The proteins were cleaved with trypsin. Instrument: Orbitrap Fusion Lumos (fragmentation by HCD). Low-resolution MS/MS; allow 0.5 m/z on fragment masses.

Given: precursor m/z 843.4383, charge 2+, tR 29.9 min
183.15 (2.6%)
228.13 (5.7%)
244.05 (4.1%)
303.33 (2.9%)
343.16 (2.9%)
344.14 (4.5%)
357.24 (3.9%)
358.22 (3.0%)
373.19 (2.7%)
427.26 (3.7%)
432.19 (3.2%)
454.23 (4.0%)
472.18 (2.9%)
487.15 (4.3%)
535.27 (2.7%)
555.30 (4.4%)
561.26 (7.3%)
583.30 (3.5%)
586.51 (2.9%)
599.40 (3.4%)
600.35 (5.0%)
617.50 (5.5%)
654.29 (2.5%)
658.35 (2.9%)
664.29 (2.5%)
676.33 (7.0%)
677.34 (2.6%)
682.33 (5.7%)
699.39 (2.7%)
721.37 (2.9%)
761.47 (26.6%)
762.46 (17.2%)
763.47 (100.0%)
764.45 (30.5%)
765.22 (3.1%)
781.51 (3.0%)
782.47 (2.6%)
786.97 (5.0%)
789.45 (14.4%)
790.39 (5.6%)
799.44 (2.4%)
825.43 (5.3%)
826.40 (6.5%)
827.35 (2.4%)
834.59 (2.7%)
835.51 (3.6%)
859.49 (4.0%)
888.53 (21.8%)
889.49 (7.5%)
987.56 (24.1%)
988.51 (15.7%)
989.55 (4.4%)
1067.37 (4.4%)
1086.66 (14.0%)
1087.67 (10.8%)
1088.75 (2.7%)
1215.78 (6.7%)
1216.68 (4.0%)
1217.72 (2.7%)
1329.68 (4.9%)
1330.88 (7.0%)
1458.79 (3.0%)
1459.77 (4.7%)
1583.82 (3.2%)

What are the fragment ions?
303.33 → y2 +RK
432.19 → y3 +E
561.26 → y4 +E
676.33 → y5 +D
789.45 → y6 +L
888.53 → y7 +V
987.56 → y8 +V
1086.66 → y9 +V
1215.78 → y10 +E
1329.68 → y11 +N
1458.79 → y12 +E
786.97 → y13++ +N
228.13 → b2 +LN
357.24 → b3 +E
600.35 → b5 +NE
699.39 → b6 +V
658.35 → y5-H2O
454.23 → b4-NH3
583.30 → b5-NH3
682.33 → b6-NH3
781.51 → b7-NH3
761.47 → b13-H2O++
834.59 → p-H2O++
677.34 → y5 M+1
790.39 → y6 M+1
889.49 → y7 M+1
988.51 → y8 M+1
1087.67 → y9 M+1
1216.68 → y10 M+1

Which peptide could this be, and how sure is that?
LNENEVVVLDEERK, 0.99

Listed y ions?
y2, y3, y4, y5, y6, y7, y8, y9, y10, y11, y12 and y13.